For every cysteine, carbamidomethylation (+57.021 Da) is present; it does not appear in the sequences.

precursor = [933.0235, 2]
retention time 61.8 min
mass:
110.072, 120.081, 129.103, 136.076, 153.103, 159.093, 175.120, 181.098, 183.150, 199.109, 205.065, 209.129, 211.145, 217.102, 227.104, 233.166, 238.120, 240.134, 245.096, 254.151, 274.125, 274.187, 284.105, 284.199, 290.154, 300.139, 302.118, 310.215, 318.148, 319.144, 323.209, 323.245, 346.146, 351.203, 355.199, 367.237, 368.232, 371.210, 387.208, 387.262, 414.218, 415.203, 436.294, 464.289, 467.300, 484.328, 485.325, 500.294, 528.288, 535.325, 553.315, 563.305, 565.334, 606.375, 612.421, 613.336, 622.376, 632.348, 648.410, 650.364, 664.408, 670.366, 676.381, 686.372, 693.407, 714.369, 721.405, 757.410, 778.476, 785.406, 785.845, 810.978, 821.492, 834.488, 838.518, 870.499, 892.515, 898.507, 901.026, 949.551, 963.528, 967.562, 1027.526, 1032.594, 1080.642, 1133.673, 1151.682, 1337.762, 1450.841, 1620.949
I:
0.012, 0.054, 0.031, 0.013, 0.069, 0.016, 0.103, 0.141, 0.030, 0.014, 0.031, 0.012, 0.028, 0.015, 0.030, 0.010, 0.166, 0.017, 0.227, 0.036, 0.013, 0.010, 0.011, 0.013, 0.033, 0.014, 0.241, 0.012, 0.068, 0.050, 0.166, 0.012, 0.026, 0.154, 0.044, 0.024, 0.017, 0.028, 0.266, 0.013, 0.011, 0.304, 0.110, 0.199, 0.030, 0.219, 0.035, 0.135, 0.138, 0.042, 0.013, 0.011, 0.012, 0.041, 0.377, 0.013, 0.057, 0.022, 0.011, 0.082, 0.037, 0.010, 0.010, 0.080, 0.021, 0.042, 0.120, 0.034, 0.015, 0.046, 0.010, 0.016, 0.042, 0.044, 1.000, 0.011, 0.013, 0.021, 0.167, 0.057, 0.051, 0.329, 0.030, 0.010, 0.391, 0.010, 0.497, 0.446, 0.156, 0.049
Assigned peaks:
imm. W	159.093
y1	175.120
b2-CH4SO	181.098
int. PL-CO	183.150
int. EP-CO	199.109
int. M(ox)G	205.065
int. PL	211.145
a2	217.102
int. EP	227.104
b3-CH4SO	238.120
b2	245.096
a3	274.125
y2	274.187
b3-H2O	284.105
int. GLL	284.199
b3	302.118
int. PLV	310.215
int. M(ox)GL	318.148
b4-CH4SO	351.203
int. PEK	355.199
int. LWA	371.210
a4	387.208
b4	415.203
b5-CH4SO	464.289
y4-NH3	467.300
y4	484.328
a5	500.294
b5	528.288
int. PEKPL	565.334
y5	612.421
b6-CH4SO	650.364
int. PEKPLV	664.408
a6	686.372
b6	714.369
b7-CH4SO	721.405
a7	757.410
b7	785.406
y14^2+	810.978
y7-NH3	821.492
b8-CH4SO	834.488
y7	838.518
prec-CH4SO^2+	901.026
y8-H2O	949.551
b9-CH4SO	963.528
y8	967.562
b9	1027.526
y9	1080.642
y10-H2O	1133.673
y10	1151.682
y11	1337.762
y12	1450.841
y14	1620.949
Match: PM(ox)GLLWALEPEKPLVR (almost certain)
Modified residues: oxidation on M2; Molecular formula: C87H141N21O22S; Theoretical neutral mass: 1864.0281 Da; Share of listed intensity explained: 86%; Observed mass: 1864.032 Da

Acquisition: Sampled organism(s): Homo sapiens. Fragmentation: HCD.